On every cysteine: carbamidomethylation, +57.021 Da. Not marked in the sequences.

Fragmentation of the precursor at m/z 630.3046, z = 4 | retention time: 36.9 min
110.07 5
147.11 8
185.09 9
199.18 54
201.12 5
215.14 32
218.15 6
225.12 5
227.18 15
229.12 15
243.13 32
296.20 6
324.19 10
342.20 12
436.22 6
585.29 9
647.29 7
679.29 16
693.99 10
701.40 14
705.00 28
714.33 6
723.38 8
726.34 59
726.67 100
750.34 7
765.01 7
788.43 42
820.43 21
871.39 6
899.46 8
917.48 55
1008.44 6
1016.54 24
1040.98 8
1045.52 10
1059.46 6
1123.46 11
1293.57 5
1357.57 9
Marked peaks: 110.07 imm. H, 147.11 y(1), 199.18 a(2), 201.12 y(2)-NH3, 218.15 y(2), 227.18 b(2), 324.19 b(3)-H2O, 342.20 b(3), 436.22 y(4), 647.29 y(12)-CH4SO(2+), 679.29 y(12)(2+), 693.99 y(18)(3+), 723.38 internal PLHEFV, 726.34 y(19)(3+), 726.67 y(19)(3+)+i, 750.34 y(7), 1059.46 y(10)-CH4SO, 1123.46 y(10), 1293.57 y(12)-CH4SO, 1357.57 y(12)
Possible identities:
#1 LLDPPLHEFVPHDEEGQEAM[+15.9949]AK (90%)
Error: +1.9 ppm; Backbone bonds with an ion: 9 of 21; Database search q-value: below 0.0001; Residues whose order the peaks leave open: P5-V10, P11-H12, D13-E15, G16-E18, A19-M20
Likely interfering peptide: ELVESAPCIIK, charge 2, m/z 629.84; its peaks: 243.13 b(2), 701.40 y(6), 788.43 y(7), 917.48 y(8), 1016.54 y(9)

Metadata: In terms of species, the sample is from Prevotella intermedia ATCC 25611 = DSM 20706. The proteins underwent trypsin digestion. The mass spectrometer was Orbitrap Fusion Lumos.